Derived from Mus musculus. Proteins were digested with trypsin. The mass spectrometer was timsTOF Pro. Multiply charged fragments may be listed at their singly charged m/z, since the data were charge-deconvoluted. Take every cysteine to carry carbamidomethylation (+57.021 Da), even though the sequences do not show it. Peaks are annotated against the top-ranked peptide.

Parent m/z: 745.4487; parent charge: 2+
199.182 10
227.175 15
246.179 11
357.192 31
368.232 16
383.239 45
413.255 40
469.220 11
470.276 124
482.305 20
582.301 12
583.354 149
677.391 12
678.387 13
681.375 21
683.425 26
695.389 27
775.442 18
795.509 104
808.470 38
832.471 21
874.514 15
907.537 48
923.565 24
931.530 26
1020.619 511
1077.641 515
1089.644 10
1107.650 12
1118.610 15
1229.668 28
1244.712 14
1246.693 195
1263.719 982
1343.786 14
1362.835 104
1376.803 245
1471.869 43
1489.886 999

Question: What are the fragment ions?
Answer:
ion	m/z
y2	246.179
y3	383.239
y4	482.305
y5	583.354
y7	795.509
y8	923.565
y9	1020.619
y10	1077.641
y11	1263.719
y12	1376.803
b2	227.175
b3	413.255
b4	470.276
b6	695.389
b7	808.470
b8	907.537
b10	1107.650
b11	1244.712
b12	1343.786
y11-NH3	1246.693
b10-H2O	1089.644
a2	199.182
parent	1489.886
internal LWG	357.192
internal WGPQ	469.220

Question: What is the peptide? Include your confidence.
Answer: {"ILWGPQLVTVHVK": "very high, 99%"}

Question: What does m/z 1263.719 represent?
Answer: The signal at m/z 1263.719 is annotated y11: the last 11 residues (WGPQLVTVHVK), charge 1+.

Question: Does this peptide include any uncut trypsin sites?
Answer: There are none.

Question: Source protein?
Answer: Cadherin-16 (Cdh16, O88338), residues 107 to 119.

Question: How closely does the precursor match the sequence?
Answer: m/z calculated: 745.4481. Resulting error: +0.8 ppm.